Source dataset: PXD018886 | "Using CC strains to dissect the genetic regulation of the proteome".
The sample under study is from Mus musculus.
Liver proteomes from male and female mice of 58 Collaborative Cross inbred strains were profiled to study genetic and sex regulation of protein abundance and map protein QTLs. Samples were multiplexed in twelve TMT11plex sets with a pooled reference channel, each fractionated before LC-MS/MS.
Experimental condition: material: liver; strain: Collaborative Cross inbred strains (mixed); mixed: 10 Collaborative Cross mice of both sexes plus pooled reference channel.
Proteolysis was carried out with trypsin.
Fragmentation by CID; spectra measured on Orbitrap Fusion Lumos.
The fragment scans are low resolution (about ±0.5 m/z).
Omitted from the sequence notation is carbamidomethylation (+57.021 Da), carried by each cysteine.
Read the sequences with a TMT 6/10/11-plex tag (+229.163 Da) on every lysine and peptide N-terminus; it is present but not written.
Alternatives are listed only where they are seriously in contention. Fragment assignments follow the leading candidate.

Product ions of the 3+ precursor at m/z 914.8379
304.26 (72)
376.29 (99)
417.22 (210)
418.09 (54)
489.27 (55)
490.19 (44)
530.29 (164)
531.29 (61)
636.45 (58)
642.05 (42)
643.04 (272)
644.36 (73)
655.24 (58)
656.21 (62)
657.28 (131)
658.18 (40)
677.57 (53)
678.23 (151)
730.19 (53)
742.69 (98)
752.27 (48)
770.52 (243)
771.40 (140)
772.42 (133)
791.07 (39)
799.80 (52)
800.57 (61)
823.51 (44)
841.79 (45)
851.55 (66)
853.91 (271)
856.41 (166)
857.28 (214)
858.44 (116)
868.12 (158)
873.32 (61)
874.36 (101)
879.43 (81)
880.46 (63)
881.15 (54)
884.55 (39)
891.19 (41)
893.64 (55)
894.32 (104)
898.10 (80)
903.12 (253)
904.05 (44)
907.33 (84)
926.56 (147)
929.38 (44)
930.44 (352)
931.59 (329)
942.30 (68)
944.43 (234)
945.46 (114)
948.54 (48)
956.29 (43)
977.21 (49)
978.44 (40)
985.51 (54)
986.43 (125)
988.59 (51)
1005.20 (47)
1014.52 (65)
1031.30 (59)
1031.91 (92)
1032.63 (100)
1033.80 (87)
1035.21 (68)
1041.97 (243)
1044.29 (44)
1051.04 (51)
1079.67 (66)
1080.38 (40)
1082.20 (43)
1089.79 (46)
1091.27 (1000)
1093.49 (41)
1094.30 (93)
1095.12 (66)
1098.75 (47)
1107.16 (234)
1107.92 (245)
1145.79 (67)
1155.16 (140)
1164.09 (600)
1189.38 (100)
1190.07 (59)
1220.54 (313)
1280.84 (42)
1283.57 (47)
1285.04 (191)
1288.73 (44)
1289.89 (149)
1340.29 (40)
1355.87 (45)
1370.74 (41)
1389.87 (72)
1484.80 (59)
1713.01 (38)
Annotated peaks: 304.26 (y2); 417.22 (y3); 530.29 (y4); 930.44 (y8); 851.55 (y15++); 657.28 (b5); 770.52 (b6); 857.28 (b7); 944.43 (b8); 1283.57 (b11); 678.23 (b12++); 742.69 (b13++); 907.33 (b16++); 986.43 (b18++); 1107.16 (b20++); 1164.09 (b21++); 1220.54 (b22++); 1285.04 (b23++); 1014.52 (y9-NH3); 856.41 (b15++ or y7-NH3); 926.56 (b8-H2O or b17-H2O++); 418.09 (y3 isotope); 531.29 (y4 isotope); 658.18 (b5 isotope); 771.40 (b6 isotope); 858.44 (b7 isotope); 945.46 (b8 isotope)
Assignment: TIGGVISSPELAEDLTGTEILLER [near certain, 99%]
PTMs: only the fixed ones | Chemical formula: C117[13C]4H205N28[15N]O42 | Error: +0.6 ppm | Cleavages seen: 14 of 23 | Source protein: Spectrin alpha chain, erythrocytic 1 (Spta1, P08032) | Species: Mus musculus